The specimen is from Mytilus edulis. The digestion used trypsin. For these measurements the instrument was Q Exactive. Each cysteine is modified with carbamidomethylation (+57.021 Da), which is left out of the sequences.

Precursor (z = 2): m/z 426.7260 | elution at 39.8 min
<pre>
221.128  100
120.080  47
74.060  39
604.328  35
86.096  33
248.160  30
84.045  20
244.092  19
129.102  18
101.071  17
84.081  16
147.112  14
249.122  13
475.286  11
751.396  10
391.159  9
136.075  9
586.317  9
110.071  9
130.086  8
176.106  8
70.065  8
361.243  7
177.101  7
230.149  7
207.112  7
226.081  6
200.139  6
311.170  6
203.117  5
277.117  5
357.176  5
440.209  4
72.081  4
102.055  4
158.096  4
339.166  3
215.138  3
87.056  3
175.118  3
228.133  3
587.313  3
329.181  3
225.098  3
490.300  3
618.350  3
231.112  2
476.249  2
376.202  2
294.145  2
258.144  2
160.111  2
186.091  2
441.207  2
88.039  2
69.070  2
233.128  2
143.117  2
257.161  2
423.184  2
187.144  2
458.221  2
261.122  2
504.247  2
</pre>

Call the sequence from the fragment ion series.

The neutral mass of the precursor (m/z 426.7260, 2+) is 851.437 Da.

Start at 19.018 (water plus a proton) and follow the y series from the C-terminus:
y1 147.112: +128.094 = K
y2 248.160: +101.048 = T
y3 361.243: +113.083 = L/I
y4 475.286: +114.043 = N
y5 604.328: +129.042 = E
y6 751.396: +147.068 = F
The whole peptide (MH+) lies 101.05 above the last y ion, matching T

TFENITK is the matched peptide, and its calculated mass is 851.439 Da. The masses do not tell L from I, so that choice is not read from the ladders.

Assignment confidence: confident, 99%
What each peak is:
a2: 221.128
imm. F: 120.080
a1: 74.060
y5: 604.328
imm. L/I: 86.096
y2: 248.160
imm. E-H2O: 84.045
int. EN: 244.092
y1-H2O: 129.102
imm. K-NH3: 84.081
y1: 147.112
b2: 249.122
y4: 475.286
y6: 751.396
int. FEN: 391.159
y5-H2O: 586.317
y1-NH3: 130.086
y3: 361.243
y2-H2O: 230.149
int. EN-H2O: 226.081
int. NI-CO: 200.139
int. NIT-H2O: 311.170
int. FE: 277.117
int. ENI: 357.176
imm. E: 102.055
int. ENI-H2O: 339.166
int. IT: 215.138
imm. N: 87.056
int. NI: 228.133
int. NIT: 329.181
b2-H2O: 231.112
y6 2+: 376.202
int. IT-CO: 187.144
int. ENIT: 458.221
int. FENI: 504.247